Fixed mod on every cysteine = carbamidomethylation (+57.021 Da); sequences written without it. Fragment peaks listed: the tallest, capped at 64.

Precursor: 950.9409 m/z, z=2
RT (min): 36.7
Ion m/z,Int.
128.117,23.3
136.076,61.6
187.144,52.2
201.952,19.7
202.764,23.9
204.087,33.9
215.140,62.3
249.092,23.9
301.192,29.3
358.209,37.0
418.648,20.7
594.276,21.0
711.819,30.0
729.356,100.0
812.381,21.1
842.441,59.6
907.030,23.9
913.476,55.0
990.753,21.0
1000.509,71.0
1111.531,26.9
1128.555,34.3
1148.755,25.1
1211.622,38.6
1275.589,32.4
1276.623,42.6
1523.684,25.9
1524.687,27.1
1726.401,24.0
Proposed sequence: TLYTM(ox)M(ox)QSALNQEGGPK (confident, 99%)
Modifications: oxidation on M5 and oxidation on M6; Formula: C79H129N21O29S2; Theoretical neutral mass: 1899.8706 Da; Share of listed intensity explained: 68%; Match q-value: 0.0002; Protein: DNA, SC005 (AO090005001347, Q2UQ90); Position in protein: 313-329; Protein's organism: Aspergillus oryzae; Precursor neutral mass: 1899.867 Da; Order taken from the database: T1-L2, N11-E13, G15-K17
Peak labels:
y7	729.356
y10	1000.509
b2	215.140
immonium Y	136.076
y8	842.441
y9	913.476
a2	187.144
y4	358.209
y11	1128.555
y12	1275.589
y13^2+	711.819
y3	301.192
y14 isotope	1524.687
y11-17	1111.531
y14	1523.684
int(TM(ox))	249.092

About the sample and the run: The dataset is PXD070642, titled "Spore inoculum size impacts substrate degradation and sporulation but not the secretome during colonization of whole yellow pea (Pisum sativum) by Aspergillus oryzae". The study covers Lathyrus oleraceus and Aspergillus oryzae RIB40. Conditions of this sample: material: aqueous extract of colonized pea; time: 7 days; medium: whole yellow pea (solid-state fermentation). Protease: trypsin. Measurements were performed with Orbitrap Exploris 480 as the instrument.